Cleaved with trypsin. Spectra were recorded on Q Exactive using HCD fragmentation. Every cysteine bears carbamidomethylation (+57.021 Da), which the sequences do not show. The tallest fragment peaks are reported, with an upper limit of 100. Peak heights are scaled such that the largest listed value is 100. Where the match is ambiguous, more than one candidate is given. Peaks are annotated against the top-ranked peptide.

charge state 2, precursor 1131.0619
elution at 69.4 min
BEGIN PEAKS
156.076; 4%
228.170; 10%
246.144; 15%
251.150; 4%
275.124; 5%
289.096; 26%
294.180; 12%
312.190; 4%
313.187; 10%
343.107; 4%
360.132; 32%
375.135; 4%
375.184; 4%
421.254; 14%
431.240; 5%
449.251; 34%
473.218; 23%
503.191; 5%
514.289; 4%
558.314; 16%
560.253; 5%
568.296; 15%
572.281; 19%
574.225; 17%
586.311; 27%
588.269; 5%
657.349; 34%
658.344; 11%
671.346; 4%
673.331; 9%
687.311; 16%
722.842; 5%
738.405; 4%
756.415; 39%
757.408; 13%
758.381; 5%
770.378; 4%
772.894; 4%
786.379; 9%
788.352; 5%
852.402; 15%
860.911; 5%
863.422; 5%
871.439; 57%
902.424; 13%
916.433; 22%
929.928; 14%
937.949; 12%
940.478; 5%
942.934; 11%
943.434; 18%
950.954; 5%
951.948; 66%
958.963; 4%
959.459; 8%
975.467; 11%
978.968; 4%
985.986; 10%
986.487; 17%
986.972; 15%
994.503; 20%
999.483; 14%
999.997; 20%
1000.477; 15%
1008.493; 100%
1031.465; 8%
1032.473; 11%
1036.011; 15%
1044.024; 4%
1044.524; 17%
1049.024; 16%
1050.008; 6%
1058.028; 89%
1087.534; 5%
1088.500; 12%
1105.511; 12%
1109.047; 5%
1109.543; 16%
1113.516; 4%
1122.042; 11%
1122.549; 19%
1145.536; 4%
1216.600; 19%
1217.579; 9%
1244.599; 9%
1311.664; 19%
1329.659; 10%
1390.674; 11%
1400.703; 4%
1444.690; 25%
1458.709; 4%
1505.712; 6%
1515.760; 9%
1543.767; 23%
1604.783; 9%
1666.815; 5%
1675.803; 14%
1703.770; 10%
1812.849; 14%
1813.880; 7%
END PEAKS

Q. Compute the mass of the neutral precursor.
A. The expression (m/z − 1.00728) × 2 evaluates to 2260.109 Da.

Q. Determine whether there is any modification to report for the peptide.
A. No reportable modification.

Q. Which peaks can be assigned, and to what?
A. 246.144 (y2), 558.314 (y5), 1390.674 (y12), 1505.712 (y13), 1604.783 (y14), 1675.803 (y15), 1812.849 (y16), 975.467 (y17²⁺), 312.190 (b3), 449.251 (b4), 586.311 (b5), 657.349 (b6), 756.415 (b7), 871.439 (b8), 1031.465 (b9), 1088.500 (b10), 1216.600 (b11), 1329.659 (b12), 1444.690 (b13), 722.842 (b13²⁺), 1543.767 (b14), 1703.770 (b15), 852.402 (b15²⁺), 916.433 (b16²⁺), 951.948 (b17²⁺), 1008.493 (b18²⁺), 1058.028 (b19²⁺), 294.180 (b3-H2O), 431.240 (b4-H2O), 568.296 (b5-H2O), 738.405 (b7-H2O), 1311.664 (b12-H2O), 1813.880 (b16-H2O), 942.934 (b17-H2O²⁺), 943.434 (b17-NH3²⁺), 999.483 (b18-H2O²⁺), 999.997 (b18-NH3²⁺), 1049.024 (b19-H2O²⁺), 421.254 (a4), 1515.760 (a14), 1122.042 (precursor-H2O²⁺), 1122.549 (precursor-NH3²⁺), 251.150 (internal-LH), 275.124 (internal-HH), 289.096 (internal-CQ), 313.187 (internal-QAL), 360.132 (internal-CQA), 375.135 (internal-VDC), 473.218 (internal-CQAL), 503.191 (internal-DVCQ)

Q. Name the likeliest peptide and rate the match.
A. TPLHHAVDCGKIDVCQALVQ
Estimated confidence: near certain, 99%
Other contenders: none in contention

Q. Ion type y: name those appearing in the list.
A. y2, y5, y12, y13, y14, y15, y16 and y17.

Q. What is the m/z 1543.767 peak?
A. Identity of m/z 1543.767: b14 - the first 14 residues (TPLHHAVDCGKIDV), charge 1+.